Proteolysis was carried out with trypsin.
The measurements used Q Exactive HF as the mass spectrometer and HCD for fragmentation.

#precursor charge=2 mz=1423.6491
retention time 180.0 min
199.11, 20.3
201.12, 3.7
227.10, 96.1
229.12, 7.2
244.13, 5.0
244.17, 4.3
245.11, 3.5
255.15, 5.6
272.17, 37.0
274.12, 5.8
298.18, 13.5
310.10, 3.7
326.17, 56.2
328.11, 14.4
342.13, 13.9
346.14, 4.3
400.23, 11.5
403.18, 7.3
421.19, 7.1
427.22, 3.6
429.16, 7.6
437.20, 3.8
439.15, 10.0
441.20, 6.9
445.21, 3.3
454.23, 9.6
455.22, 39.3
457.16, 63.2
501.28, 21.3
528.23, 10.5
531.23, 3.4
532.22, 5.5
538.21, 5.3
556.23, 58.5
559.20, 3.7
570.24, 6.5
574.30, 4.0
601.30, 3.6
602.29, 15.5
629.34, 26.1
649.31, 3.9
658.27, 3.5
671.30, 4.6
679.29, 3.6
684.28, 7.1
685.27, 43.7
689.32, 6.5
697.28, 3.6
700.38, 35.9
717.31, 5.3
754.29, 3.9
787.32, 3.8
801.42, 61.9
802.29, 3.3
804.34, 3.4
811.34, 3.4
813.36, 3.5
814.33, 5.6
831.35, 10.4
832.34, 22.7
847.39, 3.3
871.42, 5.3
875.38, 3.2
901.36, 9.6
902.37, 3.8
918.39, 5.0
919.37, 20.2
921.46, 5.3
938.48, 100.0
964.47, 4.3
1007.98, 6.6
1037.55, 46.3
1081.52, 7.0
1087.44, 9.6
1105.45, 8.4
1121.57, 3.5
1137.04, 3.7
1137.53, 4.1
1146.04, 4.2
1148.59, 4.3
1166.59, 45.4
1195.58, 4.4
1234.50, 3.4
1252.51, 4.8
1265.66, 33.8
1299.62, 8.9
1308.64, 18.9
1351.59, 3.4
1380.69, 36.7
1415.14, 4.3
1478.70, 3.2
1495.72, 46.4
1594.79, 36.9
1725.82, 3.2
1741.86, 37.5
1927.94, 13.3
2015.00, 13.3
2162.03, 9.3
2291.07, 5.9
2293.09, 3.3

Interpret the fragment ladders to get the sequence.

Given a precursor m/z of 1423.6491 and a charge of 2+, the neutral mass equals 2845.284 Da.

We read the y series from the C-terminus, starting from water plus a proton (19.018):
y2 272.17: +253.15 = perhaps P + R (order unknown)
y3 400.23: +128.06 = Q
y4 501.28: +101.05 = T
y5 629.34: +128.06 = Q
y6 700.38: +71.04 = A
y7 801.42: +101.04 = T
y8 938.48: +137.06 = H
y9 1037.55: +99.07 = V
y10 1166.59: +129.04 = E
y11 1265.66: +99.07 = V
y12 1380.69: +115.03 = D
y13 1495.72: +115.03 = D
y14 1594.79: +99.07 = V
y15 1741.86: +147.07 = F
y16 1927.94: +186.08 = W
y18 2162.03: +234.09 = perhaps A + Y, or F + S (order unknown)
y19 2291.07: +129.04 = a mass that would fit E
What remains between the final y ion and the whole peptide (MH+)? 555.22 = an unread stretch

b-ion ladder, read starting at the N-terminus, from a single proton (1.007):
b ion 328.11: +327.10 = an unread stretch
b ion 457.16: +129.05 = E
b ion 556.23: +99.07 = V
b ion 685.27: +129.04 = a mass that would fit E
b ion 832.34: +147.07 = F
b ion 919.37: +87.03 = S
b ion 1105.45: +186.08 = W
b ion 1252.51: +147.06 = F
b ion 1351.59: +99.08 = V

Result: (327.10 Da)EV(129.04 Da)FSWFVDDVEVHTAQTQ(253.15 Da), incomplete where a mass is shown.

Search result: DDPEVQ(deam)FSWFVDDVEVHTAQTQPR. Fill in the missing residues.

Gap 327.10 -> DDP (327.107)
Gap 129.04 -> Q(deam) (129.043)
Gap 253.15 -> PR (253.154)
Calculated mass 2845.283 Da; observed 2845.284 Da.

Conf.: firm, 99%
Fragment ions: [(199.11, "internal PE-28"), (201.12, "internal EV-28"), (227.10, "internal PE"), (229.12, "internal EV"), (255.15, "y2-17"), (272.17, "y2"), (274.12, "internal SW"), (310.10, "b3-18"), (326.17, "internal PEV"), (328.11, "b3"), (342.13, "internal DPE"), (400.23, "y3"), (403.18, "internal FSW-18"), (421.19, "internal FSW"), (429.16, "a4"), (439.15, "b4-18"), (441.20, "internal DPEV"), (455.22, "internal PEVQ(deam)"), (457.16, "b4"), (501.28, "y4"), (528.23, "a5"), (538.21, "b5-18"), (556.23, "b5"), (602.29, "internal PEVQ(deam)F"), (629.34, "y5"), (685.27, "b6"), (689.32, "internal PEVQ(deam)FS"), (700.38, "y6"), (801.42, "y7"), (804.34, "a7"), (814.33, "b7-18"), (832.34, "b7"), (871.42, "y15(2+)"), (901.36, "b8-18"), (919.37, "b8"), (921.46, "y8-17"), (938.48, "y8"), (964.47, "y16(2+)"), (1007.98, "y17(2+)"), (1037.55, "y9"), (1081.52, "y18(2+)"), (1087.44, "b9-18"), (1105.45, "b9"), (1137.04, "y19-18(2+)"), (1137.53, "y19-17(2+)"), (1146.04, "y19(2+)"), (1148.59, "y10-18"), (1166.59, "y10"), (1195.58, "y20(2+)"), (1234.50, "b10-18"), (1252.51, "b10"), (1265.66, "y11"), (1299.62, "y22-18(2+)"), (1308.64, "y22(2+)"), (1351.59, "b11"), (1380.69, "y12"), (1415.14, "parent-17(2+)"), (1478.70, "y13-17"), (1495.72, "y13"), (1594.79, "y14"), (1741.86, "y15"), (1927.94, "y16"), (2162.03, "y18"), (2291.07, "y19")]